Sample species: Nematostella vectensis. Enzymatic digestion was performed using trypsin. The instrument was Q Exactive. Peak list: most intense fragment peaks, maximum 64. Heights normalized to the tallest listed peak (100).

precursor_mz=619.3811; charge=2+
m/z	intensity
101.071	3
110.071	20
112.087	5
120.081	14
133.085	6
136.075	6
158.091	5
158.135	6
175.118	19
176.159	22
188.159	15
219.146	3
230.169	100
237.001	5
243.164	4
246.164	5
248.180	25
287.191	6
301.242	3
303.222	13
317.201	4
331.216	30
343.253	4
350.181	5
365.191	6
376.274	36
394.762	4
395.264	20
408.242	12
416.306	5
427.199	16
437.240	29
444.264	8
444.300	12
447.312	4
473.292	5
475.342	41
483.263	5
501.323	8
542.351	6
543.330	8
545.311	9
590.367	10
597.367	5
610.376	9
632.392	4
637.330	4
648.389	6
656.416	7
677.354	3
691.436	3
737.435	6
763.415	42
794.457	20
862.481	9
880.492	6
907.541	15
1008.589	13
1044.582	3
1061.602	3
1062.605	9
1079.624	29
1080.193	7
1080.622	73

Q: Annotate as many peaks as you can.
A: immonium F at 120.081, cleaved tag at 230.169, a1 at 303.222, b1 at 331.216, y1 at 376.274, a2 at 416.306, b2 at 444.300, y2 at 475.342, b3 at 501.323, y3 at 590.367, prec-H2O^2+ at 610.376, b4 at 648.389, y4 at 737.435, b5 at 763.415, y5 at 794.457, b6 at 862.481, y6 at 907.541

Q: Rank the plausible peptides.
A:
#1 (+229.16)-TLGFDVK(+229.16) (confidence 0.99)

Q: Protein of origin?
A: EGF-like domain-containing protein (NEMVEDRAFT_v1g96560, A7RXB8), residues 407 to 413 (other genes whose proteins hold it: 1).

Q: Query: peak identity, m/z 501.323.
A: m/z 501.323 corresponds to b3, i.e. the first 3 residues (TLG), charge 1+.

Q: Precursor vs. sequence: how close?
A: Theoretical m/z 619.3815; mass error -0.6 ppm.